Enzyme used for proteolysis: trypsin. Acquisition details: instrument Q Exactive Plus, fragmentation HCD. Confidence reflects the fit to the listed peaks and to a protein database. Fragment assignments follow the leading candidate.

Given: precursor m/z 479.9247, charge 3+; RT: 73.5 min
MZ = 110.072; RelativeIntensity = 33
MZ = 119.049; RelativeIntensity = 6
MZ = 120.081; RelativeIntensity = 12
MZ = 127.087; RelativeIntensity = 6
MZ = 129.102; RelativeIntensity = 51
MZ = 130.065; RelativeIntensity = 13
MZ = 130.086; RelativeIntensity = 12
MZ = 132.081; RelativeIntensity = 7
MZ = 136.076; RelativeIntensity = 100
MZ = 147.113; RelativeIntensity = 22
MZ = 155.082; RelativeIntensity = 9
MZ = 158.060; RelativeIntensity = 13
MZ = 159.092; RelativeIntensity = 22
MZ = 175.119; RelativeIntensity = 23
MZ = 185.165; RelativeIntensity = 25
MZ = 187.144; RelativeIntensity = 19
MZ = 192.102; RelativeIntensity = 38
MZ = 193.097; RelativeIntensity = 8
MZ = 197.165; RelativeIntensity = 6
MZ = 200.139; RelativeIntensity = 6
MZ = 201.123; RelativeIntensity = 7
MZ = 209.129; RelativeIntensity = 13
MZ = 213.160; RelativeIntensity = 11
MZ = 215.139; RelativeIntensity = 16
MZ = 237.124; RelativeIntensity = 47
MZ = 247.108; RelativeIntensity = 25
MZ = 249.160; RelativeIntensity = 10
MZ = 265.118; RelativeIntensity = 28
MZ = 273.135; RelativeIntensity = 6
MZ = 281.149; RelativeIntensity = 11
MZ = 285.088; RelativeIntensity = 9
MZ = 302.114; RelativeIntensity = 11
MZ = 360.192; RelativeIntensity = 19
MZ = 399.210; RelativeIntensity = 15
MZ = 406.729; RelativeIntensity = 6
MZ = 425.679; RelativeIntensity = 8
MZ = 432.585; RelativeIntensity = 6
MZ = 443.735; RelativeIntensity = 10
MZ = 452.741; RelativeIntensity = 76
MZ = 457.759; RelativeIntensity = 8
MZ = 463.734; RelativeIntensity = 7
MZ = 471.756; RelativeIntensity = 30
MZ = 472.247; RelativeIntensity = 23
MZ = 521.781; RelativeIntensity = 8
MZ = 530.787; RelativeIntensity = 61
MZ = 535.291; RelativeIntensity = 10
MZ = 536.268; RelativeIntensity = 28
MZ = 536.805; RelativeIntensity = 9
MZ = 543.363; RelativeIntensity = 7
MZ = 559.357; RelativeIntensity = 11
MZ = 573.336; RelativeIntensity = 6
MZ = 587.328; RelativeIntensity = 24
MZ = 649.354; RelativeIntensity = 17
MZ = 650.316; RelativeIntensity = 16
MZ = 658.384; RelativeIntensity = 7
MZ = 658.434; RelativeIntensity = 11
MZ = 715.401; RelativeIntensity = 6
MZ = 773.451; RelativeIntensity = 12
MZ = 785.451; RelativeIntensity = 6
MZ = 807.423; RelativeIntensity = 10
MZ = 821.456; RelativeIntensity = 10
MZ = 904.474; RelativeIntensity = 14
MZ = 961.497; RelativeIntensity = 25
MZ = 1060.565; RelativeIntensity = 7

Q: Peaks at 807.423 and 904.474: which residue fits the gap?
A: The residue mass of proline (P) is 97.053, which matches the gap of 97.051.

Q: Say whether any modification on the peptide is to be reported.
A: No.

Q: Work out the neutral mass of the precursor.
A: It is 1436.752 Da, since (m/z − 1.00728) × 3 gives that value.

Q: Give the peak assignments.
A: 175.119 = y1 +R | 399.210 = y3 +SH | 536.268 = y4 +H | 649.354 = y5 +I | 807.423 = y7 +GT | 904.474 = y8 +P | 452.741 = y8++ | 961.497 = y9 +G | 1060.565 = y10 +V | 530.787 = y10++ | 587.328 = y11++ +I | 265.118 = b2 +YT | 443.735 = y8-H2O++ | 472.247 = y9-H2O++ | 521.781 = y10-H2O++ | 247.108 = b2-H2O | 360.192 = b3-H2O | 237.124 = a2 | 127.087 = internal-GP-CO | 155.082 = internal-GP | 185.165 = internal-IV-CO | 187.144 = internal-TI-CO | 213.160 = internal-IV | 215.139 = internal-TI | 110.072 = imm(H) | 136.076 = imm(Y)

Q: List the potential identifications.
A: YTIVGPGTIHSHR
Probability: 0.99
Alternatives: none

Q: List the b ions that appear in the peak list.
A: b2.

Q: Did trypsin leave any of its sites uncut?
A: No, none.

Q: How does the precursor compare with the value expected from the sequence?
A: With a calculated m/z of 479.9248, the error comes to -0.1 ppm.

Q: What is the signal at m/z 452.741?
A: The peak at m/z 452.741 is assigned to y8++, which represents the last 8 residues (PGTIHSHR), charge 2+.